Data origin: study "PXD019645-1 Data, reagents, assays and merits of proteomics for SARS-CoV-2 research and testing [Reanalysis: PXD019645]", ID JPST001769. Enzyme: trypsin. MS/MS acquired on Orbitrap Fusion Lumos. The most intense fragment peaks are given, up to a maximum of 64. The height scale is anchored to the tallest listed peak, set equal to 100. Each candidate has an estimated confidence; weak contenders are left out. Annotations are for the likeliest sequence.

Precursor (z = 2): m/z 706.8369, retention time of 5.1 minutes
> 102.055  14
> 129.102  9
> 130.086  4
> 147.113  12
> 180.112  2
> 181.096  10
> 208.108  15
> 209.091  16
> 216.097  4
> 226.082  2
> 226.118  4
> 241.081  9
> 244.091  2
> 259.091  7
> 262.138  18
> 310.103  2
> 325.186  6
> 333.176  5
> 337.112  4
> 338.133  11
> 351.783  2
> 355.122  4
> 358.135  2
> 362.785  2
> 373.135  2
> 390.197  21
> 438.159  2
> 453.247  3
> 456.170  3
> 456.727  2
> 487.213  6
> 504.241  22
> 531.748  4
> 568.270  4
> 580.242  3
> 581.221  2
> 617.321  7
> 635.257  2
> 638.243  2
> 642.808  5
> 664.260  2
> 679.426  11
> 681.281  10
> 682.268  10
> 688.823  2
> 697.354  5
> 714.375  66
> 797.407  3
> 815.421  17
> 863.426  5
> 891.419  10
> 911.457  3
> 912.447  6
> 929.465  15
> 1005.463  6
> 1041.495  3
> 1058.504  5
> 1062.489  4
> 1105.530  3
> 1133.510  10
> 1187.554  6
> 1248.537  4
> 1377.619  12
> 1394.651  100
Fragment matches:
y1	147.113
y2	262.138
y3	333.176
y4	390.197
y5	504.241
y6	617.321
y7	714.375
y8	815.421
y9	929.465
y10	1058.504
y11	1187.554
y12(2+)	642.808
b2	226.118
y1-H2O	129.102
y1-NH3	130.086
y5-NH3	487.213
y7-NH3	697.354
y8-H2O	797.407
y9-H2O	911.457
y9-NH3	912.447
y9-NH3(2+)	456.727
b2-H2O	208.108
b2-NH3	209.091
b3-NH3	338.133
b5-H2O	580.242
b5-NH3	581.221
b6-H2O	681.281
b6-NH3	682.268
b8-H2O	891.419
b9-H2O	1005.463
b10-H2O	1062.489
b11-H2O	1133.510
b12-H2O	1248.537
int NT	216.097
int EN-H2O	226.082
int EE-H2O	241.081
int EN	244.091
int EE	259.091
int PLN	325.186
int EEN-H2O	355.122
int NGAD	358.135
int EEN	373.135
int PLNGAD	568.270
immonium E	102.055
Suggested sequence: QPEENTPLNGADK
Probability correct: 0.99
Calculated mass: 1411.6579 Da
Explained intensity: 69%
Bonds covered: 12 of 12
Measured neutral mass: 1411.659 Da